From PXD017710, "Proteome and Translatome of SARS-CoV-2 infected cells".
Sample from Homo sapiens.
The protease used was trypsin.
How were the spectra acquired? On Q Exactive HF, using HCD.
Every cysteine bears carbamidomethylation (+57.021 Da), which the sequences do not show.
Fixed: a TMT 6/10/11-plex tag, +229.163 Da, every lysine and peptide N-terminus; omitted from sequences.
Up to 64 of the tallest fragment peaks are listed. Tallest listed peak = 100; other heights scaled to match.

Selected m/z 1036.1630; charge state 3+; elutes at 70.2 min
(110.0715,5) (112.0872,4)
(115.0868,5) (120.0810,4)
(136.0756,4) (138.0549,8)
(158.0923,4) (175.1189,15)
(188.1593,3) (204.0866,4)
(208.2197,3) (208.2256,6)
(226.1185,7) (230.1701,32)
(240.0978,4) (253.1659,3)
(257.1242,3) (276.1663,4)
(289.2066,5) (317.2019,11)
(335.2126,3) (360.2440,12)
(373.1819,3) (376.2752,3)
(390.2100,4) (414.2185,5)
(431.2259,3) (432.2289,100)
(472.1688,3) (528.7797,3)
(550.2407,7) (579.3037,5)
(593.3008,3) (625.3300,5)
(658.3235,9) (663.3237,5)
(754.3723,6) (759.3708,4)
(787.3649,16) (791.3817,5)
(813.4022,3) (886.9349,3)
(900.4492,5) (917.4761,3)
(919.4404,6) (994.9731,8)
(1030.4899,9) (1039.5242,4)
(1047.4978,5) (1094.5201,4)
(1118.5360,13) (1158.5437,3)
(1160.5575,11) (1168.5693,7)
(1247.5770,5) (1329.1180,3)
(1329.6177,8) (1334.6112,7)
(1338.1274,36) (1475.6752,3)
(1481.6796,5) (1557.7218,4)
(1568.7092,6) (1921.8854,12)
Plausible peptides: {"SDPEELREPQQSFSEAQQQLCNTR": "99%"}
Modifications: only the fixed ones
Precursor mass error: +1.5 ppm
Cleavages seen: 20 of 23
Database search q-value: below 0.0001
Source protein: Golgin subfamily B member 1 (GOLGB1, Q14789)
Location: 3124-3147
Neutral mass: 3105.467 Da
Stretches of unproven order: P3-E4, P9-Q11
Peak identities: 112.0872 [immonium R-NH3], 120.0810 [immonium F], 158.0923 [y1-NH3], 175.1189 [y1], 226.1185 [PQ internal], 230.1701 [cleaved tag], 257.1242 [QQ internal], 276.1663 [y2], 289.2066 [a1], 317.2019 [b1], 373.1819 [y3-NH3], 390.2100 [y3], 414.2185 [b2-H2O], 432.2289 [b2], 528.7797 [b7++], 550.2407 [y4], 593.3008 [b8++], 625.3300 [PEELR internal], 658.3235 [b4], 663.3237 [y5], 754.3723 [PEELRE internal], 759.3708 [a5], 787.3649 [b5], 791.3817 [y6], 813.4022 [b12++], 886.9349 [b13++], 900.4492 [b6], 919.4404 [y7], 994.9731 [b15++], 1030.4899 [b16++], 1039.5242 [b7-NH3], 1047.4978 [y8], 1094.5201 [b17++], 1118.5360 [y9], 1158.5437 [b18++], 1160.5575 [y19++], 1168.5693 [b8-NH3], 1247.5770 [y10], 1329.1180 [y22-H2O++], 1329.6177 [y22-NH3++], 1334.6112 [y11], 1338.1274 [y22++], 1481.6796 [y12], 1568.7092 [y13], 1921.8854 [y16]